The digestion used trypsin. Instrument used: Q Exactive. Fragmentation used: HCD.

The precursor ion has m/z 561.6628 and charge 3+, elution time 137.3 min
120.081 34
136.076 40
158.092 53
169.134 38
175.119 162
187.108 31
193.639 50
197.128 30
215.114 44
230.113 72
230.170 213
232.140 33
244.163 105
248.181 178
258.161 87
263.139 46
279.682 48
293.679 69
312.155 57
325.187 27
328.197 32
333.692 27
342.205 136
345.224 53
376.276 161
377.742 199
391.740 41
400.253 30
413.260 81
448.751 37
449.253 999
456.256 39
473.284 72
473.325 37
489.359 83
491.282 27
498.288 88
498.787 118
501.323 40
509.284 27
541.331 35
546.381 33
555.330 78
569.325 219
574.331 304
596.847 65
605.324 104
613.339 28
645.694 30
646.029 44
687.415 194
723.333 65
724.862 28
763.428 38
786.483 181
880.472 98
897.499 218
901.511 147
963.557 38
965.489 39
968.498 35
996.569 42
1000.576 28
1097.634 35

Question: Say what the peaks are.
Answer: 158.092 = y1-NH3, 169.134 = int(PV-CO), 175.119 = y1, 193.639 = b1 2+, 197.128 = int(PV), 215.114 = y2-NH3, 230.113 = int(TQ), 230.170 = tag ion, 232.140 = y2, 258.161 = b2 2+, 293.679 = b3 2+, 312.155 = int(PVD), 328.197 = y3-NH3, 333.692 = b4-NH3 2+, 342.205 = b4 2+, 345.224 = y3, 391.740 = b5 2+, 449.253 = b6 2+, 456.256 = y4-NH3, 473.284 = y4, 498.288 = b2-NH3, 498.787 = b7 2+, 555.330 = b8 2+, 569.325 = b3-NH3, 574.331 = y5, 596.847 = b9-H2O 2+, 687.415 = y6, 786.483 = y7, 880.472 = b6-NH3, 897.499 = b6, 901.511 = y8, 996.569 = b7, 1000.576 = y9, 1097.634 = y10

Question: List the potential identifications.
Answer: [TMT6plex]-REAPVDVLTQIGR (99%)

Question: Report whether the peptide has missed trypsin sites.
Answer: Yes: after R1 (1 in all).

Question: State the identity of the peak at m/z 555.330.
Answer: m/z 555.330, ion b8 2+, the first 8 residues (REAPVDVL), charge 2+.

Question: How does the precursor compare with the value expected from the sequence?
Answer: m/z calculated: 561.6632. Resulting error: -0.7 ppm.